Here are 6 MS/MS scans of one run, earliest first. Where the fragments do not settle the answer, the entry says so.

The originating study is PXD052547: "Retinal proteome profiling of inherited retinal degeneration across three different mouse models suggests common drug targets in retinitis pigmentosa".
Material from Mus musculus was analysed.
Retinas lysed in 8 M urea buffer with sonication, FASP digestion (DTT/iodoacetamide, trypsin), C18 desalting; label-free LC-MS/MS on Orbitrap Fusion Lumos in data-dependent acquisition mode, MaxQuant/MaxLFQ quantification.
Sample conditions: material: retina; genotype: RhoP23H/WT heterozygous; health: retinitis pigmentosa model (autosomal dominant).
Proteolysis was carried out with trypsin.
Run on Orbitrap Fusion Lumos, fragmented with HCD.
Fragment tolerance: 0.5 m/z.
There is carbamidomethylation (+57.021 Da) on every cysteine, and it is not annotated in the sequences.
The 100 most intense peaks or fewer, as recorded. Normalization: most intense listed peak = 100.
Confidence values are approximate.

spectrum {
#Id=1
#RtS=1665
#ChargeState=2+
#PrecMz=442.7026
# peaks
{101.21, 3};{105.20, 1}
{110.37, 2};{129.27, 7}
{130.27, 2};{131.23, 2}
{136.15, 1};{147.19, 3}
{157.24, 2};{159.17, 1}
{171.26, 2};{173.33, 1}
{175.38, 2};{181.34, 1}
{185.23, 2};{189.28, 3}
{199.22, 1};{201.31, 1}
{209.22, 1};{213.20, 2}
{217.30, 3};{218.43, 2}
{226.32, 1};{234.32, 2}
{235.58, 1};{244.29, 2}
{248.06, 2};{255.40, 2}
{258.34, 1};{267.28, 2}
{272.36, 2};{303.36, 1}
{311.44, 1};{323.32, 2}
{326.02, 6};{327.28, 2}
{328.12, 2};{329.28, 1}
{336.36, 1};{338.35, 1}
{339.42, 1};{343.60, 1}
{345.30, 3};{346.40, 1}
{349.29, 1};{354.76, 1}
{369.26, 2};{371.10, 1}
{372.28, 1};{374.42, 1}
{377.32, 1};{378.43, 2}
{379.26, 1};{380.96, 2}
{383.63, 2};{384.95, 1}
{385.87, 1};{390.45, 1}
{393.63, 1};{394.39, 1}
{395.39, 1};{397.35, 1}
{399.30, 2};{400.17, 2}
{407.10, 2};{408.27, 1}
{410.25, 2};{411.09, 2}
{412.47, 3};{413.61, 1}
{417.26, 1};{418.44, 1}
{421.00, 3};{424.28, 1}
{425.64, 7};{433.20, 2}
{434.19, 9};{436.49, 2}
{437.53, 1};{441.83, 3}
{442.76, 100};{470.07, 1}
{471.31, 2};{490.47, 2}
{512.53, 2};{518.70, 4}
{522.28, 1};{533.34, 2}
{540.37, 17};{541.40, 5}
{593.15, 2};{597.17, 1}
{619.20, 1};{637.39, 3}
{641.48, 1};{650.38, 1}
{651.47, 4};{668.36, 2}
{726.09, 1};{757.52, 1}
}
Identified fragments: 147.19 = y1, 540.37 = y4, 668.36 = y5, 378.43 = y6++, 217.30 = b2, 345.30 = b3, 637.39 = b5, 129.27 = y1-H2O, 522.28 = y4-H2O, 650.38 = y5-H2O, 651.47 = y5-NH3, 326.02 = y5-H2O++, 199.22 = b2-H2O, 327.28 = b3-H2O, 189.28 = a2, 434.19 = prec-H2O++, 136.15 = imm Y, 541.40 = y4 isotope
Candidates: {"ESQEYTK": "99%"}
Theoretical neutral mass: 883.3923 Da

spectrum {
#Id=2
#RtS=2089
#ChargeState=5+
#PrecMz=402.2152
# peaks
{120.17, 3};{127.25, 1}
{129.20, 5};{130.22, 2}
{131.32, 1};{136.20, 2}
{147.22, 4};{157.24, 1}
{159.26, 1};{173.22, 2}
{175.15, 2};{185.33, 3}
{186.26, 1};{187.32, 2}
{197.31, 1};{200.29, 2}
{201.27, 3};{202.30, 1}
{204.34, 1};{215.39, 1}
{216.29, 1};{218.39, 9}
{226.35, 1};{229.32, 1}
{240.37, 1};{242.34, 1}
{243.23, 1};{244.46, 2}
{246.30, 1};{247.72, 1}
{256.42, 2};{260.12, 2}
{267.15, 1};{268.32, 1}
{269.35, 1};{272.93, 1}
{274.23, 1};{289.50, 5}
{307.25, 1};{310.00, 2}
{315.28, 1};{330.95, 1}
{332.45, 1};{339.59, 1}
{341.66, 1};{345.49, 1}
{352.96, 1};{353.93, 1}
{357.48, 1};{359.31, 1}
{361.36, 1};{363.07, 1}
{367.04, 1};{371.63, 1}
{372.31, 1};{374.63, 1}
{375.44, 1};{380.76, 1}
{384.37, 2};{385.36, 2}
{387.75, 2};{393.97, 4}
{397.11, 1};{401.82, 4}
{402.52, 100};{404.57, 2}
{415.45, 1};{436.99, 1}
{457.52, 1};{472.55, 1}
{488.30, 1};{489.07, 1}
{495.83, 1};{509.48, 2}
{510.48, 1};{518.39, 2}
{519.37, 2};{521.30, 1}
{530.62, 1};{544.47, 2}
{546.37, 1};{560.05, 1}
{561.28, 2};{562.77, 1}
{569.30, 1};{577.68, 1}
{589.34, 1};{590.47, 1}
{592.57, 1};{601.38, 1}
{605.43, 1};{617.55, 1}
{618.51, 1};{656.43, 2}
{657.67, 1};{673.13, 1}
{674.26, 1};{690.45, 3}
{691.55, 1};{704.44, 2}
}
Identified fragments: 147.22 = y1, 488.30 = y4, 601.38 = y5, 495.83 = y8++, 673.13 = y11++, 509.48 = b9++, 129.20 = y1-H2O, 120.17 = imm F
Candidates: {"WGSKGFPKEIEM(+15.99)LNNLK": "70%"}

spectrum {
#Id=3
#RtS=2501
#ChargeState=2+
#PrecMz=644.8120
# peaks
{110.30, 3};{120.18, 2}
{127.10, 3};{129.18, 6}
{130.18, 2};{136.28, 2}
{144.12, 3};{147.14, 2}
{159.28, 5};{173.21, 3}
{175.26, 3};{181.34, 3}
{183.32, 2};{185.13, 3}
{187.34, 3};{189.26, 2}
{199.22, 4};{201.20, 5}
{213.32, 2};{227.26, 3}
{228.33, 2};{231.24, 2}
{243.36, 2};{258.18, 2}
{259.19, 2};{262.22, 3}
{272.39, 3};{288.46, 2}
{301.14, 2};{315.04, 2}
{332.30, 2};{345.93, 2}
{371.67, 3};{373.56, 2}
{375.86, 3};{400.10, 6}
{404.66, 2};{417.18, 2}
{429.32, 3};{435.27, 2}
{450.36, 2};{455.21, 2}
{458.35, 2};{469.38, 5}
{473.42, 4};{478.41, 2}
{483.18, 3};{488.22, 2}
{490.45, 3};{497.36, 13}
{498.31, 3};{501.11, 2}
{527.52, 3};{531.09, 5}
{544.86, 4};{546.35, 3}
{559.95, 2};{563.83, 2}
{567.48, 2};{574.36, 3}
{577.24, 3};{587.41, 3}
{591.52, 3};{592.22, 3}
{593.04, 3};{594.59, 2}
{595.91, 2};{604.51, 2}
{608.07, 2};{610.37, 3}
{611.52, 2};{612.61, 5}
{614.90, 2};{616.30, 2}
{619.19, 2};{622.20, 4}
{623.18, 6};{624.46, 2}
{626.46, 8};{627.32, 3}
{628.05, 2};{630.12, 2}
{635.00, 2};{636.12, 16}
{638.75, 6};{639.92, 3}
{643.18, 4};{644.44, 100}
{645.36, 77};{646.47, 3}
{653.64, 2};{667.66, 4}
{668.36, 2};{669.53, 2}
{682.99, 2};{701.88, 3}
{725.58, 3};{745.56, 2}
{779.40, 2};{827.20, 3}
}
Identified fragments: 175.26 = y1, 272.39 = y2, 400.10 = y3, 497.36 = y4, 610.37 = y5, 201.20 = b2, 622.20 = b5, 173.21 = a2, 636.12 = prec-H2O++, 498.31 = y4 isotope
Candidates: {"ISCTCGLPQPR": "99%"}
Theoretical neutral mass: 1287.6064 Da

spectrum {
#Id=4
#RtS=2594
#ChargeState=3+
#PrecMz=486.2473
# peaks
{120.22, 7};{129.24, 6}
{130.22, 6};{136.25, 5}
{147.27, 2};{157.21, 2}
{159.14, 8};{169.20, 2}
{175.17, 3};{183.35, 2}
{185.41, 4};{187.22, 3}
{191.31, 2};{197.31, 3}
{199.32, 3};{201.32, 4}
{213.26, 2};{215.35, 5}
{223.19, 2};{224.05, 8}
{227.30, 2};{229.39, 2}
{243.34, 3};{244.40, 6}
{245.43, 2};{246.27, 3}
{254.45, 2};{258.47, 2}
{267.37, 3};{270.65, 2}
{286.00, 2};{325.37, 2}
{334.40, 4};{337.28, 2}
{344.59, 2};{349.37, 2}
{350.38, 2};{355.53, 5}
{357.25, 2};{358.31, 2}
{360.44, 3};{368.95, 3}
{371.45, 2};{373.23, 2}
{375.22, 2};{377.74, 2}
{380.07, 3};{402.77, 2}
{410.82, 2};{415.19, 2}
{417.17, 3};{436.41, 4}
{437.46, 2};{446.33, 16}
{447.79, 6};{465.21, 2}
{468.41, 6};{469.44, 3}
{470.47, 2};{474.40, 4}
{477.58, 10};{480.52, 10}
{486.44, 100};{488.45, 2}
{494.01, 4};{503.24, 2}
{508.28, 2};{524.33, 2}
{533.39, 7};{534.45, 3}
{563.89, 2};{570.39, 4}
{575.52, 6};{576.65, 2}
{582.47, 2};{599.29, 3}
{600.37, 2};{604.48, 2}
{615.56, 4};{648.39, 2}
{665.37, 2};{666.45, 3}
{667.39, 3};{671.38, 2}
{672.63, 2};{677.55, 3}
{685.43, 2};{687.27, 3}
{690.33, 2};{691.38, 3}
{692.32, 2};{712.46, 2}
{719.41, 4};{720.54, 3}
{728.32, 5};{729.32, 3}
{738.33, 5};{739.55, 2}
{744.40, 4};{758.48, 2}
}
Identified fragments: 147.27 = y1, 349.37 = y3, 446.33 = y4, 533.39 = y5, 604.48 = y6, 719.41 = y7, 360.44 = y7++, 494.01 = y10++, 672.63 = y13++, 570.39 = b5, 667.39 = b6, 129.24 = y1-H2O, 480.52 = prec-H2O+++, 534.45 = y5 isotope
Candidates: {"LQQTVPADASPDSK": "65%", "SYKPVYWSPSSR": "10%"}

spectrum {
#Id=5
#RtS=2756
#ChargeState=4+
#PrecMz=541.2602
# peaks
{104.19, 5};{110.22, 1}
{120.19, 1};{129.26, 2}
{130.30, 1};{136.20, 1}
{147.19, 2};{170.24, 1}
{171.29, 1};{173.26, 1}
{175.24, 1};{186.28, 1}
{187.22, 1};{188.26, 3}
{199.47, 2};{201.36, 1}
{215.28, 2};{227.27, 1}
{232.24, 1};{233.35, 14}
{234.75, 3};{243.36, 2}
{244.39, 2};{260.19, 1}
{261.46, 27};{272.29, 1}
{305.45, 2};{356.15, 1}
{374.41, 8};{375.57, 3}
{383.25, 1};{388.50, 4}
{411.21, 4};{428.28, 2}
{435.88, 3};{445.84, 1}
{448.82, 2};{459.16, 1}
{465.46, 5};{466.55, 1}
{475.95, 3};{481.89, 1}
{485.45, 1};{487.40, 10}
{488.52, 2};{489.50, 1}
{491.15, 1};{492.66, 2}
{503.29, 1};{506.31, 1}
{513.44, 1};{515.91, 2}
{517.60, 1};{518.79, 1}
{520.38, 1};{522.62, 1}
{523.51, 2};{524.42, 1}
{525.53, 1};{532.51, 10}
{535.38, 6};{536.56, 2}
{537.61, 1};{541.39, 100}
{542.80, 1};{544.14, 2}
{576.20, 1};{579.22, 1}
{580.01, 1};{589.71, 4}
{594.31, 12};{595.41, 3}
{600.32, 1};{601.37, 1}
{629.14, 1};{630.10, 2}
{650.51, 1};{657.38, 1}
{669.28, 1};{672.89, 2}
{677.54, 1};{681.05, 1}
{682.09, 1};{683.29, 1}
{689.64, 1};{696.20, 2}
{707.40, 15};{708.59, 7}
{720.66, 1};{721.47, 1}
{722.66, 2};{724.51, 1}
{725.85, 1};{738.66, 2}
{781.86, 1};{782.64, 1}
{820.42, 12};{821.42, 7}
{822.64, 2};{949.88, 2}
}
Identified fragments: 175.24 = y1, 272.29 = y2, 594.31 = y9++, 129.26 = b2, 120.19 = imm F
Candidates: {"AGCCSVLRAFLFEYDTPR": "95%"}
Theoretical neutral mass: 2161.0085 Da

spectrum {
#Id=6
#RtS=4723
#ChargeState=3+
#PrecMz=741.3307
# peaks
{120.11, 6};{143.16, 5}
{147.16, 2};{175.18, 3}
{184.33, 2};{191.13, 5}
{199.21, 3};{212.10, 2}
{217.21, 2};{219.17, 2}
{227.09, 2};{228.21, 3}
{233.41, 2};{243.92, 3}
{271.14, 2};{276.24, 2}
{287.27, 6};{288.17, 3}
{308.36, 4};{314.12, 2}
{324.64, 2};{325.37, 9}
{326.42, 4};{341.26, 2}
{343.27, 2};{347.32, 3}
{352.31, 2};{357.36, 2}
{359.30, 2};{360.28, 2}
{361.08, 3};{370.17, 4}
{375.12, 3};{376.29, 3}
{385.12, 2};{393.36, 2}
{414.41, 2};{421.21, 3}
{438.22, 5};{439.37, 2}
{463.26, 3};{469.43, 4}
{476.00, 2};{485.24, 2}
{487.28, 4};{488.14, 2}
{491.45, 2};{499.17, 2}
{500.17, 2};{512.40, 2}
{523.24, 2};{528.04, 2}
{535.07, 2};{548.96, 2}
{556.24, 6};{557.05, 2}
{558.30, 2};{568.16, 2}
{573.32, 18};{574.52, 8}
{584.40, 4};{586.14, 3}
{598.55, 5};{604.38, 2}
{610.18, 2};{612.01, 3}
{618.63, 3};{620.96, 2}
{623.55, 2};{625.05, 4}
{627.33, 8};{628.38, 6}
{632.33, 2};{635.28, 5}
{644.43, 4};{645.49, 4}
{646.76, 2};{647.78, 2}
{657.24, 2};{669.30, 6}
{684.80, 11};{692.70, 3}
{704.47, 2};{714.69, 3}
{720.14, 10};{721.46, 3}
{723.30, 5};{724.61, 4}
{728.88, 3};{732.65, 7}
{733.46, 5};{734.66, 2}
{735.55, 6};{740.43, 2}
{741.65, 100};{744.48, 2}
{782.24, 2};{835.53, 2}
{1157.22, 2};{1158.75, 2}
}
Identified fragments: 175.18 = y1, 276.24 = y2, 347.32 = y3, 573.32 = y5, 287.27 = y5++, 720.14 = y6, 835.53 = y7, 584.40 = y10++, 684.80 = y12++, 219.17 = b2, 375.12 = b4-H2O, 191.13 = a2, 735.55 = prec-H2O+++, 120.11 = imm F
Candidates: {"SMSSIDSFISCATDFPEATR": "99%"}
Theoretical neutral mass: 2220.9667 Da